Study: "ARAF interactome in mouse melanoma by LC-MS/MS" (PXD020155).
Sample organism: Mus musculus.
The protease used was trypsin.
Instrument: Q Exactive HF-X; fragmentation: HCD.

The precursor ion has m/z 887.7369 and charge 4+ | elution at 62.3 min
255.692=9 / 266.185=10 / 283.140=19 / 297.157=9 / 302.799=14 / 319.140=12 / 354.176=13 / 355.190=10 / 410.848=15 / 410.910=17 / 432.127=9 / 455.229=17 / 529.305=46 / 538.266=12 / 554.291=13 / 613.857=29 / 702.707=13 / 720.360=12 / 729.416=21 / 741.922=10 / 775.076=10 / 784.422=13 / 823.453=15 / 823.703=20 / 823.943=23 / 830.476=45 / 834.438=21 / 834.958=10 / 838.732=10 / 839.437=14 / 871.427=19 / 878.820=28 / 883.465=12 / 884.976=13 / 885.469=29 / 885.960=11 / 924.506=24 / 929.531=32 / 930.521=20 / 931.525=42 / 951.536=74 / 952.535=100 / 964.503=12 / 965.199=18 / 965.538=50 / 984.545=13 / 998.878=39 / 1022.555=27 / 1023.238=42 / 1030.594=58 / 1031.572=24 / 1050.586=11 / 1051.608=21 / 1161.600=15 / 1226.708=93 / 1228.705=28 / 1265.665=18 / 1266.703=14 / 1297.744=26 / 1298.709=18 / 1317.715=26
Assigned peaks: 529.305 y5, 729.416 y7 +SL, 830.476 y8 +T, 929.531 y9 +V, 1030.594 y10 +T, 1226.708 y12 +PV, 613.857 y12++, 1297.744 y13 +A, 741.922 y15++ +GK, 1317.715 y26++, 878.820 y26+++, 931.525 y28+++ +GT, 965.199 y29+++ +T, 998.878 y30+++ +T, 1022.555 y31+++ +A, 823.453 y33++++ +PQ, 355.190 b4, 554.291 b6 +QA, 1161.600 b24++, 883.465 prec-NH3++++, 283.140 int. GPQ, 354.176 int. GPQA, 823.703 y33++++ isotope, 965.538 y29+++ isotope
Best candidate: VTGPQATTGTPLVTMRPASQAGKAPVTVTSLPASVR, probability 90%
Calculated mass: 3546.9192 Da
Precursor error: -0.2 ppm
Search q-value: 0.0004
Residues the ladder does not order: V1-G3, G9-T10, P11-A21, G22-K23, P25-V26, S30-L31, P32-R36